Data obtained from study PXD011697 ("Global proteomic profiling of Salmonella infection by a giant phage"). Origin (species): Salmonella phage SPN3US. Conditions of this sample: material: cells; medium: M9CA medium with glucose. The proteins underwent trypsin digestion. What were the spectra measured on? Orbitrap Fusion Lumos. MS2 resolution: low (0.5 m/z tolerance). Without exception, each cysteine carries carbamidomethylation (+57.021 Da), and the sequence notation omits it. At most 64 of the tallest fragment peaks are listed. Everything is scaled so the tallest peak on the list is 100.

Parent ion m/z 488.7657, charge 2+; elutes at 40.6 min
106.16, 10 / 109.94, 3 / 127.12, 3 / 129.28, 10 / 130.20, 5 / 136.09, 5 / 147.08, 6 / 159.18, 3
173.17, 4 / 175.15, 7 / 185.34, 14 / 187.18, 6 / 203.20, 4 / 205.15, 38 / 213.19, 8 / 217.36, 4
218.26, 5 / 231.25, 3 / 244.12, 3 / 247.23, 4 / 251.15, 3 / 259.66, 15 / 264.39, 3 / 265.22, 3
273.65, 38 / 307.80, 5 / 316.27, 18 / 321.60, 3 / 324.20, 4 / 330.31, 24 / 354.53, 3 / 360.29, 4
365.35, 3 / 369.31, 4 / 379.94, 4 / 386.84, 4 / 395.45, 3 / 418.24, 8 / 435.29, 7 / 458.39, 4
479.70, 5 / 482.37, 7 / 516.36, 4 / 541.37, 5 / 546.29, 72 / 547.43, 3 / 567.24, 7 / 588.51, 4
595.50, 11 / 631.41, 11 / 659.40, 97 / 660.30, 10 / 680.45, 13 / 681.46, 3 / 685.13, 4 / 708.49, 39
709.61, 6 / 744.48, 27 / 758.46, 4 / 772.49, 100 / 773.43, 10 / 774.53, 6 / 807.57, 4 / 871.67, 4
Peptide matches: {"RM(+15.99)NQLLVS": "firm"}
Calculated mass: 975.5172 Da; Mass error: -0.3 ppm; Backbone bonds with an ion: 5 of 7; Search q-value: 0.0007; Order not fixed by the main ion series: R1-N3
Annotation:
106.16: y1
205.15: y2
418.24: b3
546.29: b4
273.65: b4++
659.40: b5
330.31: b5++
772.49: b6
871.67: b7
187.18: y2-H2O
541.37: y5-H2O
129.28: a1
631.41: a5
744.48: a6
547.43: b4 isotope
660.30: b5 isotope
773.43: b6 isotope